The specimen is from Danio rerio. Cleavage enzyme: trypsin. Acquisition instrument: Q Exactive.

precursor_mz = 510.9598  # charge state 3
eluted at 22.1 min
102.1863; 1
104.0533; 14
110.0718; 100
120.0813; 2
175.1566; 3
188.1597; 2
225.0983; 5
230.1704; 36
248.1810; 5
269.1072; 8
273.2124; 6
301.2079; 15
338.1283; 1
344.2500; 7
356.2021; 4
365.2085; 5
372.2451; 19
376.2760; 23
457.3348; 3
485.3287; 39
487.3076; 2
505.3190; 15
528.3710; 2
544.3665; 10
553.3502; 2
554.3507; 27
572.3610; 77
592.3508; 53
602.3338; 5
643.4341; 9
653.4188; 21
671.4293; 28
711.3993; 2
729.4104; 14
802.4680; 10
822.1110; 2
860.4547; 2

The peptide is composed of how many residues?
10 residues in total.

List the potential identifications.
1) [TMT6plex]-AALSVMHSEK[TMT6plex] [99%]

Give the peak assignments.
mz,ion
376.2760,y1
505.3190,y2
592.3508,y3
729.4104,y4
365.2085,y4²⁺
860.4547,y5
301.2079,b1
372.2451,b2
485.3287,b3
572.3610,b4
671.4293,b5
802.4680,b6
487.3076,y2-H2O
711.3993,y4-H2O
356.2021,y4-H2O²⁺
554.3507,b4-H2O
653.4188,b5-H2O
273.2124,a1
344.2500,a2
457.3348,a3
544.3665,a4
643.4341,a5
225.0983,internal HS
269.1072,internal MH
104.0533,immonium M
110.0718,immonium H
230.1704,whole tag

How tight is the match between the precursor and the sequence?
The expected m/z is 510.9620, making the error -4.3 ppm.

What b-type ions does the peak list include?
b1, b2, b3, b4, b5 and b6.

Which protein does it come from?
Hemoglobin subunit beta-1 (ba1, Q90486), residues 87 to 96 (other genes whose proteins hold it: 1).

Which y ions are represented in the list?
y1, y2, y3, y4 and y5.